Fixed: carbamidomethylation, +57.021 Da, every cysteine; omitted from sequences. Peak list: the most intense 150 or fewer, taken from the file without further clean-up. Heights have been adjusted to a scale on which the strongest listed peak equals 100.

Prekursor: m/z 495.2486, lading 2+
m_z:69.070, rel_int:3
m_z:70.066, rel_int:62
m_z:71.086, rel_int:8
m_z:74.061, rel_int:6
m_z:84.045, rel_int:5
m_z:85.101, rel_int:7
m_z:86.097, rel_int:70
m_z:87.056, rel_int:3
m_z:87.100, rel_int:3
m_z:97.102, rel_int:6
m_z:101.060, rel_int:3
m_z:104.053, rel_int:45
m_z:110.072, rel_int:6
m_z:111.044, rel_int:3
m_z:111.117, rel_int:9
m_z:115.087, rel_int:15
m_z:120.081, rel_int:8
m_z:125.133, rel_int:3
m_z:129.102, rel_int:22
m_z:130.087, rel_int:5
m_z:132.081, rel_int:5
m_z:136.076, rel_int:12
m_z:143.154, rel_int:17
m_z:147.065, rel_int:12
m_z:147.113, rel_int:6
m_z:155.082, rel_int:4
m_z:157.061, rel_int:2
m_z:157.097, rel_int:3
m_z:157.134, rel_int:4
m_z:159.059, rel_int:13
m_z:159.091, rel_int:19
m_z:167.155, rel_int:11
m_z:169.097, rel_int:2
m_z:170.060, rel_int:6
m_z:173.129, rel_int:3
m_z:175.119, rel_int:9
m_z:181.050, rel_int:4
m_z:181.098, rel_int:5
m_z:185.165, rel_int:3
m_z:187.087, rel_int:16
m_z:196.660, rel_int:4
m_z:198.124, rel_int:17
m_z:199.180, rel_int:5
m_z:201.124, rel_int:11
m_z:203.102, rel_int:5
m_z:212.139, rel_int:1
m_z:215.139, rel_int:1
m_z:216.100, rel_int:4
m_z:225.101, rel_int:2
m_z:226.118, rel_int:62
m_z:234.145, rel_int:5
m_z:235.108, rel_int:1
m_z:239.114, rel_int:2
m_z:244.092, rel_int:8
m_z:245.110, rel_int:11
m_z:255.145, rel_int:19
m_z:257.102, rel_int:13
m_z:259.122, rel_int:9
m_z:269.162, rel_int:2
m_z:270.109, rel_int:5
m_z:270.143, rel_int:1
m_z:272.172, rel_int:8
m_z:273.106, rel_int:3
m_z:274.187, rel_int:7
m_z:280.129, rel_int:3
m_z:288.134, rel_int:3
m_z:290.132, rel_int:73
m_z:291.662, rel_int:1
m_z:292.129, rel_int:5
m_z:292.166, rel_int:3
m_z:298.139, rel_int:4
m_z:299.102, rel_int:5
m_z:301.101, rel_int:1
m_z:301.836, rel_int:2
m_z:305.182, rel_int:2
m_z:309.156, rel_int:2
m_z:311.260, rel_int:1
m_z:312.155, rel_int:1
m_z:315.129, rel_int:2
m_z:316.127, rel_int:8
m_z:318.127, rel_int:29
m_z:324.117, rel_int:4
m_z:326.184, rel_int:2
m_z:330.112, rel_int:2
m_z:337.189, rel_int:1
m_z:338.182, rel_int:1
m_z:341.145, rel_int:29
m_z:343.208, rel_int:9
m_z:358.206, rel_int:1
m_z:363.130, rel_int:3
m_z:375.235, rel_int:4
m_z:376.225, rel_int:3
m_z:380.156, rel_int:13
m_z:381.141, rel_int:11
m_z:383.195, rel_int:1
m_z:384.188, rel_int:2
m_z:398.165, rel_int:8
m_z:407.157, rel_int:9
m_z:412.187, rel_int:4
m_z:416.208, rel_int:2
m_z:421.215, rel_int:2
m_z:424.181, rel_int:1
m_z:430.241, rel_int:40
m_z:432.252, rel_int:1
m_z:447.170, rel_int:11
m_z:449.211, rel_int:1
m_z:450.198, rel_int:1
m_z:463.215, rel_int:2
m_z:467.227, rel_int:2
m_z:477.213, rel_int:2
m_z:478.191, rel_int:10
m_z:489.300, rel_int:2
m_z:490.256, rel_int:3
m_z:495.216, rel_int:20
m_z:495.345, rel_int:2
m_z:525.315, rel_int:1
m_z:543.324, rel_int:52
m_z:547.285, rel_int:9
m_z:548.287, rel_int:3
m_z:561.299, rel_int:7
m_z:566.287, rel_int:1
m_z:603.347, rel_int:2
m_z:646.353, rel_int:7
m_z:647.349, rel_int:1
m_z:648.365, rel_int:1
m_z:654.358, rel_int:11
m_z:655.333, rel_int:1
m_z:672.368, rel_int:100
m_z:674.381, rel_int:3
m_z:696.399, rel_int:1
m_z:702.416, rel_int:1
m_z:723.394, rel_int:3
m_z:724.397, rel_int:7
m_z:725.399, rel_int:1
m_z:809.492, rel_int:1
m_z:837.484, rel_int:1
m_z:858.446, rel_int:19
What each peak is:
mz,ion
175.119,y_1
272.172,y_2
343.208,y_3
430.241,y_4
543.324,y_5
672.368,y_6
858.446,y_7
318.127,b_2
447.170,b_3
255.145,y_2-NH3
326.184,y_3-NH3
525.315,y_5-H2O
654.358,y_6-H2O
421.215,y_7-NH3++
290.132,a_2
169.097,int AP
173.129,int LS-CO
201.124,int LS
288.134,int WE-CO
316.127,int WE
70.066,immonium P
84.045,immonium E-H2O
86.097,immonium L/I
104.053,immonium M
159.091,immonium W
87.100,immonium L/I iso1
Suggested sequence: MWELSAPR, probability 0.99
Theoretical neutral mass: 988.4800 Da
Precursor mass error: +2.6 ppm
Bonds covered: 7 of 7
Taxon: Sordaria macrospora
Stretches of unproven order: none

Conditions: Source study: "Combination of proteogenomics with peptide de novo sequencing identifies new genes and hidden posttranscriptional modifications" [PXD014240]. Derived from Sordaria macrospora. Conditions of this sample: strain: R19027 (wild type); genotype: wild type; genome: PRJNA391581; material: mycelium; time: 7 days; medium: BMM liquid medium; method: trypsin digestion, pH 8. The digestion used trypsin.